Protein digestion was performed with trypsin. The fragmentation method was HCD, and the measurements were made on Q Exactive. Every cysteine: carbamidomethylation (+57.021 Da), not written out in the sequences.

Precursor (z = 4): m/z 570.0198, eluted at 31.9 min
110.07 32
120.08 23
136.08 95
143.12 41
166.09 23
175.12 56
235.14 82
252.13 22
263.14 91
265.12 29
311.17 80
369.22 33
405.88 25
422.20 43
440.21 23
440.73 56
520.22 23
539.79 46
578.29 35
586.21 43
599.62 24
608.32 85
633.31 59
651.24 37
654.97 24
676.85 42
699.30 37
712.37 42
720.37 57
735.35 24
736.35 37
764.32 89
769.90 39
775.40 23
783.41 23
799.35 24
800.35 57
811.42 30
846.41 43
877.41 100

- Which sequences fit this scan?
  ESVM[+15.9949]EM[+15.9949]VSHHFRPEFINR
P(correct): 99%
Runners-up: none in contention

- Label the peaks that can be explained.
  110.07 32 imm. H
120.08 23 imm. F
136.08 95 ?
143.12 41 ?
166.09 23 ?
175.12 56 y1
235.14 82 ?
252.13 22 ?
263.14 91 ?
265.12 29 ?
311.17 80 y7^3
369.22 33 ?
405.88 25 y9^3
422.20 43 ?
440.21 23 ?
440.73 56 ?
520.22 23 ?
539.79 46 y8^2
578.29 35 HHFR internal
586.21 43 ?
599.62 24 ?
608.32 85 y9^2
633.31 59 ?
651.24 37 ?
654.97 24 ?
676.85 42 y10^2
699.30 37 ?
712.37 42 ?
720.37 57 y11^2
735.35 24 ?
736.35 37 ?
764.32 89 ?
769.90 39 y12^2
775.40 23 y6
783.41 23 ?
799.35 24 ?
800.35 57 b13^2
811.42 30 ?
846.41 43 ?
877.41 100 ?

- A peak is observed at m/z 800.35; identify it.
  The peak at m/z 800.35 is b13^2: the first 13 residues (ESVMEMVSHHFRP), charge 2+.

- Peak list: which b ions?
  b13.

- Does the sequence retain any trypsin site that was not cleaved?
  It has none.